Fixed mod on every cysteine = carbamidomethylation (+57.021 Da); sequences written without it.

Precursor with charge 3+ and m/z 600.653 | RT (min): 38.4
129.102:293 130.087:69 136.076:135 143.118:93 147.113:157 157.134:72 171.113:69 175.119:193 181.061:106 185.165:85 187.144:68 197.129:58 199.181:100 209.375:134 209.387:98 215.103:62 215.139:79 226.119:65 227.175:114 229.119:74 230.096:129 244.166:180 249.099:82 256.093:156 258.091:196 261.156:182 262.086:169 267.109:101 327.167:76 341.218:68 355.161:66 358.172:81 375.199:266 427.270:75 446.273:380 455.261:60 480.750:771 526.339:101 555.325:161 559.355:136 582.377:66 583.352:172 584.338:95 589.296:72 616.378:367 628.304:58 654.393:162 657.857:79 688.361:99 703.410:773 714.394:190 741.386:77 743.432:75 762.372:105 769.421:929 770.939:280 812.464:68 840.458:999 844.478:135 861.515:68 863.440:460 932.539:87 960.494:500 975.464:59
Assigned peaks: 175.119 y1; 446.273 y4; 559.355 y5; 616.378 y6; 703.410 y7; 863.440 y8; 960.494 y9; 480.750 y9^2+; 555.325 b5; 654.393 b6; 769.421 b7; 840.458 b8; 812.464 a8; 143.118 internal-GL-CO; 171.113 internal-GL; 187.144 internal-TL-CO; 197.129 internal-TL-H2O; 215.103 internal-VD; 215.139 internal-TL; 230.096 internal-PC-CO; 258.091 internal-PC
Best hit: ADRVLVDAPCSGLGTLR
Probability correct: 99%
Also possible: none in contention
Chemical formula: C75H130N24O25S | Share of listed intensity explained: 58% | Species: Cupriavidus necator | Measured neutral mass: 1798.937 Da

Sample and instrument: Source species: Cupriavidus necator H16. Experimental condition: strain: H16 (DSM 428); genome: GCA_000009285.2; material: whole cells; setting: chemostat steady state; medium: minimal medium, ammonium limitation (fructose carbon source); dilution rate: 0.20 per hour. Digested with trypsin. Instrument: Q Exactive HF; fragmentation: HCD.